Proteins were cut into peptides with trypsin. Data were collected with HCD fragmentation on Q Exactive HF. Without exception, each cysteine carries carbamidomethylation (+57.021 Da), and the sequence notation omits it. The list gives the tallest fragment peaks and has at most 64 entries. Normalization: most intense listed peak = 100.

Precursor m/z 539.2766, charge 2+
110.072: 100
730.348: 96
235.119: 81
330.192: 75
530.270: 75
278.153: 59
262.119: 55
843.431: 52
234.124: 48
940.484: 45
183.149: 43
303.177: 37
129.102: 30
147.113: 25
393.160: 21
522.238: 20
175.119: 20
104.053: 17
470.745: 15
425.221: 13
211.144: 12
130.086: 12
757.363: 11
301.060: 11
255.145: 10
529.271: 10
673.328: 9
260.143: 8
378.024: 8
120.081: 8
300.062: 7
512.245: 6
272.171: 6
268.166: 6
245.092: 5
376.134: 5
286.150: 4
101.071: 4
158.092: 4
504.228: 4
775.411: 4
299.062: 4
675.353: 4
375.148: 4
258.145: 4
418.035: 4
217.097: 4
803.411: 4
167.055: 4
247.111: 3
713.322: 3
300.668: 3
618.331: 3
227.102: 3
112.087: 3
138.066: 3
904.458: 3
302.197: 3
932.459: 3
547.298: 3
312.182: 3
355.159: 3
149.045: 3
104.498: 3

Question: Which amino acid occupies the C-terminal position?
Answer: Arginine (R)

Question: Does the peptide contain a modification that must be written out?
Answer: No modification to report.

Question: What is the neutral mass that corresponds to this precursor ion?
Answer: Mass (neutral) 1076.539 Da, computed as (m/z − 1.00728) × 2.

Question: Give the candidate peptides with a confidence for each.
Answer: HPLGGSPEQR [0.99]

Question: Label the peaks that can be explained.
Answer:
mz,ion
101.071,immonium Q
110.072,immonium H
112.087,immonium R-17
158.092,y1-17
175.119,y1
183.149,PL-28 internal
211.144,PL internal
227.102,PE internal
235.119,b2
268.166,PLG internal
286.150,y2-17
303.177,y2
330.192,b3-18
355.159,PEQ internal
470.745,y9^2
512.245,y4-17
529.271,y4
530.270,precursor-18^2
673.328,y6
713.322,y7-17
730.348,y7
757.363,b8-18
843.431,y8
940.484,y9

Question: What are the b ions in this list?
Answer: b2.

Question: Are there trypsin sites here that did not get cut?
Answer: Zero missed sites.

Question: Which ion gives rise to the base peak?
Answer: For m/z 110.072, the assignment is immonium H: the immonium ion of histidine.